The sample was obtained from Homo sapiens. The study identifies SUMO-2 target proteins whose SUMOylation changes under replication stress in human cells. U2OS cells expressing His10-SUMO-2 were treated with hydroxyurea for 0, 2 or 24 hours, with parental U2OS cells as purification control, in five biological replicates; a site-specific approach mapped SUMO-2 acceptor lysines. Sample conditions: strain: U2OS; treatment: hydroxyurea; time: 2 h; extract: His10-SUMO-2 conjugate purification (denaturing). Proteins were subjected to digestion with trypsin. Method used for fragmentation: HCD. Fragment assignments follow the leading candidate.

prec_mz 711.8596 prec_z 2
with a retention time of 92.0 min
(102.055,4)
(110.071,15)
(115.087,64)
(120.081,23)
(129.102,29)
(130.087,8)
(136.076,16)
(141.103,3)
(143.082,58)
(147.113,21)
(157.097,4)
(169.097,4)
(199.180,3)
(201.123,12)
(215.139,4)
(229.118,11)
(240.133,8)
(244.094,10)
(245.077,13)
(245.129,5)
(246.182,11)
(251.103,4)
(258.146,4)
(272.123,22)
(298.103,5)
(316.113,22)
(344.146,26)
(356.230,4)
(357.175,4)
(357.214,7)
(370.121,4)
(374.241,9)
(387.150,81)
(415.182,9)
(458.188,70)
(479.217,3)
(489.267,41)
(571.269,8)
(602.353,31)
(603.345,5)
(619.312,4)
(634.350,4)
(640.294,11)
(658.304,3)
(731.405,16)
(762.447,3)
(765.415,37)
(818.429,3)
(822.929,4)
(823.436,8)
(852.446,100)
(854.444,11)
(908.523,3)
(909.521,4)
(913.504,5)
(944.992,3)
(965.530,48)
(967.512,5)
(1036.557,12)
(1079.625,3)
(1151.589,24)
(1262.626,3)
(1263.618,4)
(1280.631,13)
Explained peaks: imm E 102.055; a1 115.087; y1-H2O 129.102; y1-NH3 130.087; imm Y 136.076; b1 143.082; y1 147.113; int LS 201.123; int LD 229.118; int DQ 244.094; int ED 245.077; y2 246.182; int SY 251.103; b2 272.123; int EDA-H2O 298.103; int EDA 316.113; y3-H2O 356.230; int LDQ 357.175; y3-NH3 357.214; y3 374.241; b3 387.150; b4 458.188; int SYLD 479.217; y4 489.267; b5 571.269; y5 602.353; b6-H2O 640.294; b6 658.304; y6 765.415; y7 852.446; y8 965.530; y9 1036.557; y10 1151.589; y11-H2O 1262.626; y11-NH3 1263.618; y11 1280.631
Leading candidate: (carb)-VEDALSYLDQVK (confidence 99%)
Chemical formula: C62H99N15O23
Theoretical neutral mass: 1421.7038 Da
Error: +0.6 ppm
Organism: Homo sapiens
Precursor neutral mass: 1421.705 Da
Order not fixed by the main ion series: none